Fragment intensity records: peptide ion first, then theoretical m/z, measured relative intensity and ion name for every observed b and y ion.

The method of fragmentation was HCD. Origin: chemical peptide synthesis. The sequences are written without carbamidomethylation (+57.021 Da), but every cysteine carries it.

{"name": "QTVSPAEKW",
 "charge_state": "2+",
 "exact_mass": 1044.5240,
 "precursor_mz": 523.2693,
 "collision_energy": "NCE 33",
 "peaks": {"205.097": [166, "y1+"], "230.114": [185, "b2+"], "315.666": [436, "y5++"], "329.182": [91, "b3+"], "333.192": [480, "y2+"], "359.182": [166, "y6++"], "408.716": [5, "y7++"], "416.214": [34, "b4+"], "421.224": [82, "b8++"], "462.235": [158, "y3+"], "513.267": [183, "b5+"], "533.272": [149, "y4+"], "584.304": [21, "b6+"], "630.325": [1000, "y5+"], "713.346": [20, "b7+"], "717.357": [511, "y6+"], "816.425": [203, "y7+"], "841.441": [25, "b8+"], "917.473": [76, "y8+"]}}

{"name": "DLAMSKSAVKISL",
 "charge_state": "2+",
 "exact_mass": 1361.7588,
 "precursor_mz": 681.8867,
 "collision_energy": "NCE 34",
 "peaks": {"132.102": [168, "y1+"], "219.134": [440, "y2+"], "229.118": [1000, "b2+"], "300.155": [937, "b3+"], "332.218": [51, "y3+"], "431.196": [115, "b4+"], "460.313": [194, "y4+"], "466.792": [40, "y9++"], "518.228": [101, "b5+"], "532.313": [59, "y10++"], "559.381": [45, "y5+"], "567.831": [117, "y11++"], "572.823": [170, "b11++"], "616.339": [127, "b12++"], "646.323": [31, "b6+"], "717.451": [109, "y7+"], "733.355": [93, "b7+"], "804.392": [171, "b8+"], "903.460": [276, "b9+"], "932.578": [172, "y9+"], "1031.555": [89, "b10+"], "1063.618": [39, "y10+"], "1134.655": [79, "y11+"], "1144.639": [38, "b11+"]}}

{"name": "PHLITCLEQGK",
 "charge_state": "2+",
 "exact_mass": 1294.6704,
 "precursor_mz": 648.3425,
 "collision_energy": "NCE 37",
 "peaks": {"147.113": [50, "y1+"], "204.134": [119, "y2+"], "235.119": [1000, "b2+"], "332.193": [111, "y3+"], "348.203": [150, "b3+"], "361.686": [4, "b6++"], "461.235": [77, "y4+"], "461.287": [17, "b4+"], "562.335": [16, "b5+"], "574.320": [60, "y5+"], "599.816": [53, "y10++"], "722.365": [44, "b6+"], "734.350": [64, "y6+"], "835.398": [146, "y7+"], "948.482": [153, "y8+"], "964.492": [18, "b8+"], "1061.566": [132, "y9+"], "1198.625": [12, "y10+"]}}

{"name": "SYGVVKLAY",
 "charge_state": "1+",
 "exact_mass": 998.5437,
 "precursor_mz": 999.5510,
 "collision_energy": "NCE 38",
 "peaks": {"182.081": [51, "y1+"], "251.103": [446, "b2+"], "253.118": [24, "y2+"], "308.124": [1000, "b3+"], "407.193": [219, "b4+"], "494.297": [47, "y4+"], "506.261": [34, "b5+"], "747.440": [45, "b7+"]}}

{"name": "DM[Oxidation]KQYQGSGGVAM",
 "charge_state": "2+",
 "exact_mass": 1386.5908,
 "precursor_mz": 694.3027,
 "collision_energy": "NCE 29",
 "peaks": {"150.058": [589, "y1+"], "221.095": [1000, "y2+"], "263.070": [43, "b2+"], "320.164": [42, "y3+"], "391.165": [141, "b3+"], "434.207": [29, "y5+"], "506.214": [57, "b9++"], "519.223": [196, "b4+"], "521.239": [54, "y6+"], "534.724": [433, "b10++"], "578.260": [168, "y7+"], "584.259": [156, "b11++"], "682.286": [168, "b5+"], "706.319": [99, "y8+"], "810.345": [255, "b6+"], "867.367": [37, "b7+"], "954.399": [49, "b8+"], "1068.442": [277, "b10+"], "1167.510": [245, "b11+"], "1238.547": [53, "b12+"]}}

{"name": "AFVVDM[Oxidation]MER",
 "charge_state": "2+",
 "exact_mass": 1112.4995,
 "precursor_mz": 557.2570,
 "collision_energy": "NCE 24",
 "peaks": {"175.119": [16, "y1+"], "219.113": [700, "b2+"], "304.162": [12, "y2+"], "318.181": [440, "b3+"], "398.670": [29, "y6++"], "417.250": [60, "b4+"], "448.204": [192, "y7++"], "521.738": [50, "y8++"], "532.277": [16, "b5+"], "582.237": [144, "y4+"], "697.264": [754, "y5+"], "796.333": [1000, "y6+"], "895.401": [606, "y7+"]}}

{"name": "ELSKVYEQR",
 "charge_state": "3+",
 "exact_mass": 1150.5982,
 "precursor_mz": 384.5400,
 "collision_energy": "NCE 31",
 "peaks": {"175.119": [239, "y1+"], "298.145": [25, "y4++"], "303.178": [735, "y2+"], "411.727": [94, "y6++"], "432.220": [695, "y3+"], "455.243": [153, "y7++"], "511.785": [11, "y8++"], "595.283": [989, "y4+"], "694.352": [1000, "y5+"], "822.447": [11, "y6+"], "909.479": [13, "y7+"]}}

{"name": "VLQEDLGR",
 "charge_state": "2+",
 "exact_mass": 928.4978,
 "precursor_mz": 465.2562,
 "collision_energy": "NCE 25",
 "peaks": {"175.119": [16, "y1+"], "213.160": [302, "b2+"], "232.140": [105, "y2+"], "341.218": [64, "b3+"], "345.224": [99, "y3+"], "359.180": [230, "y6++"], "415.722": [229, "y7++"], "460.251": [119, "y4+"], "470.261": [6, "b4+"], "585.288": [7, "b5+"], "589.294": [432, "y5+"], "717.353": [1000, "y6+"], "830.437": [131, "y7+"]}}

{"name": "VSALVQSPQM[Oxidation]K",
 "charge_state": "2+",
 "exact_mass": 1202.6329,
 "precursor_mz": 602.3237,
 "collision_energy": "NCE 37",
 "peaks": {"147.113": [66, "y1+"], "187.108": [273, "b2+"], "258.145": [680, "b3+"], "294.148": [402, "y2+"], "367.679": [24, "y6++"], "371.229": [409, "b4+"], "417.213": [6, "y7++"], "422.207": [65, "y3+"], "470.297": [34, "b5+"], "519.260": [1000, "y4+"], "598.356": [7, "b6+"], "606.292": [553, "y5+"], "685.388": [7, "b7+"], "734.350": [217, "y6+"], "833.419": [278, "y7+"], "946.503": [69, "y8+"], "1017.540": [47, "y9+"], "1104.572": [35, "y10+"]}}

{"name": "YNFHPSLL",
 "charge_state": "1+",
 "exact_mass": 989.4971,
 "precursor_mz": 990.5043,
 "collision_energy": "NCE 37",
 "peaks": {"245.186": [204, "y2+"], "278.114": [1000, "b2+"], "425.182": [470, "b3+"], "429.271": [954, "y4+"], "562.241": [977, "b4+"], "566.330": [201, "y5+"], "746.326": [208, "b6+"]}}

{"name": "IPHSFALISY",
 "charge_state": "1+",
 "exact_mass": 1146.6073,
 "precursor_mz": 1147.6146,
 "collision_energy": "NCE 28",
 "peaks": {"348.203": [192, "b3+"], "435.235": [127, "b4+"], "582.303": [105, "b5+"], "653.341": [659, "b6+"], "766.425": [1000, "b7+"], "879.509": [923, "b8+"], "937.478": [685, "y8+"], "966.541": [232, "b9+"], "1034.531": [250, "y9+"]}}

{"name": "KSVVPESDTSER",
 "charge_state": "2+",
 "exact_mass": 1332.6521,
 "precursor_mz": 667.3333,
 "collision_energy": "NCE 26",
 "peaks": {"175.119": [23, "y1+"], "216.134": [40, "b2+"], "315.203": [51, "b3+"], "414.271": [354, "b4+"], "460.701": [48, "y8++"], "492.241": [69, "y4+"], "510.236": [17, "y9++"], "511.324": [6, "b5+"], "603.286": [6, "y11++"], "607.268": [6, "y5+"], "640.366": [9, "b6+"], "694.300": [26, "y6+"], "823.343": [18, "y7+"], "842.425": [49, "b8+"], "920.396": [1000, "y8+"], "1019.464": [119, "y9+"], "1118.532": [84, "y10+"], "1159.548": [15, "b11+"], "1205.564": [175, "y11+"]}}

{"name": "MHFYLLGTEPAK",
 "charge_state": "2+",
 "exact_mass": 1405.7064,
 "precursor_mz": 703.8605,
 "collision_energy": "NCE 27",
 "peaks": {"147.113": [55, "y1+"], "218.150": [18, "y2+"], "269.107": [1000, "b2+"], "315.203": [296, "y3+"], "416.175": [414, "b3+"], "444.245": [36, "y4+"], "496.277": [17, "y9++"], "545.293": [30, "y5+"], "579.238": [106, "b4+"], "602.314": [219, "y6+"], "638.340": [430, "y11++"], "692.323": [117, "b5+"], "715.398": [193, "y7+"], "805.407": [106, "b6+"], "828.483": [176, "y8+"], "862.428": [22, "b7+"], "963.476": [17, "b8+"], "991.546": [395, "y9+"], "1092.518": [62, "b9+"], "1138.614": [828, "y10+"], "1260.608": [17, "b11+"], "1275.673": [34, "y11+"]}}

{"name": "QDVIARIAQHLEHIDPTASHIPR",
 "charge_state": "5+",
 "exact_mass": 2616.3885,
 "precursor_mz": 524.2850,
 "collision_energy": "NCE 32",
 "peaks": {"175.119": [184, "y1+"], "244.093": [91, "b2+"], "261.661": [395, "y4++"], "272.172": [725, "y2+"], "305.177": [175, "y5++"], "340.696": [139, "y6++"], "385.256": [478, "y3+"], "391.219": [84, "y7++"], "415.223": [123, "y11+++"], "439.746": [1000, "y8++"], "497.259": [159, "y9++"], "522.315": [372, "y4+"], "541.618": [86, "y14+++"], "542.302": [86, "b14+++"], "553.801": [80, "y10++"], "609.347": [330, "y5+"], "622.331": [146, "y11++"], "680.384": [323, "y6+"], "686.852": [118, "y12++"], "781.432": [124, "y7+"], "878.484": [297, "y8+"], "993.511": [99, "y9+"]}}